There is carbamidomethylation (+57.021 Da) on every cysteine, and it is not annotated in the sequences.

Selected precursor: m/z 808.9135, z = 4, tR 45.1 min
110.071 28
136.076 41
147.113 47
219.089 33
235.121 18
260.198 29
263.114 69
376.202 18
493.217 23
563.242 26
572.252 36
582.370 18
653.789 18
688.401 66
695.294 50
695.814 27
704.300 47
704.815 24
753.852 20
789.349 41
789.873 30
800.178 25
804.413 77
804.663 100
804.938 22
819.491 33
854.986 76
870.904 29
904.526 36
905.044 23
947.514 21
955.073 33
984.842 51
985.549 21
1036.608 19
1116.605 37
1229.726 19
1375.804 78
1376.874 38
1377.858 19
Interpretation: (ac)-THIQDNHDGTYTVAYVPDVTGRYTILIK
Match confidence: highly likely
PTMs: acetylation on the N-terminus | Elemental formula: C145H222N38O46 | Theoretical neutral mass: 3231.6200 Da | Intensity explained: 60% | Bonds covered: 7 of 27 | Neutral mass: 3231.625 Da | Residues the ladder does not order: T1-H2, I3-T12, A14-V16, P17-D18, V19-L26
Explained peaks:
110.071	imm. H
136.076	imm. Y
147.113	y1
260.198	y2
263.114	b2-H2O
376.202	b3-H2O
493.217	b8-H2O++
572.252	b10-H2O++
582.370	y10++
688.401	y12++
704.300	b12-H2O++
789.349	b14-H2O++
804.413	precursor-H2O++++
804.663	precursor-NH3++++
854.986	y15++
904.526	y16++
984.842	y26+++
1375.804	y12

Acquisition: Species of origin: Homo sapiens. Protease: trypsin. Method used for fragmentation: HCD.